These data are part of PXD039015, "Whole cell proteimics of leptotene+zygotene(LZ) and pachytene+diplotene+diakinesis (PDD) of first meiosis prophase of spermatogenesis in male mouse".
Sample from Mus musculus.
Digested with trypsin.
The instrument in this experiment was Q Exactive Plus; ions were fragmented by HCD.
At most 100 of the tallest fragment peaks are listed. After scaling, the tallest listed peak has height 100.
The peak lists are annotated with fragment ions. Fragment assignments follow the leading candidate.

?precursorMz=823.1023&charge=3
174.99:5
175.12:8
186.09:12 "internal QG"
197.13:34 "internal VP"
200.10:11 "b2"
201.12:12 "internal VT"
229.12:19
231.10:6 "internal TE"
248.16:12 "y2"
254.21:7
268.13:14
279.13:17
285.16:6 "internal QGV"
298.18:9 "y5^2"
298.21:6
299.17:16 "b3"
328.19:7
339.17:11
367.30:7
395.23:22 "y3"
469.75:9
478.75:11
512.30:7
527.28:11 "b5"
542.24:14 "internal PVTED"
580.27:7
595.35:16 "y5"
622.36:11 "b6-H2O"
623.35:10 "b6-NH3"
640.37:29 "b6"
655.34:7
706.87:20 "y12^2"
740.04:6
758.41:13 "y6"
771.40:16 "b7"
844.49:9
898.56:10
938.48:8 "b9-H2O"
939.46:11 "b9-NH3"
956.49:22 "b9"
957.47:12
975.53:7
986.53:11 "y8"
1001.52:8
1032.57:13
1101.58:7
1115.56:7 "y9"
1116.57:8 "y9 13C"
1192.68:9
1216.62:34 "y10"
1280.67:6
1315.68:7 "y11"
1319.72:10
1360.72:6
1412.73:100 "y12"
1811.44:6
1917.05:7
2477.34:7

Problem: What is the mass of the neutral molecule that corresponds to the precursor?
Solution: 2466.285 Da, found by subtracting 1.00728 from the m/z and multiplying the difference by 3.

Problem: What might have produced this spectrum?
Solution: QAVIDLMQGVPVTEDLYSIFTK
Match confidence: 99%
Could also be: none close
Probable co-eluting peptide: DLVSSLTSGLLTIGDR [z=2] - y1 at 175.12, b2 at 229.12, b3 at 328.19, y8 at 844.49, y10 at 1032.57, y13 at 1319.72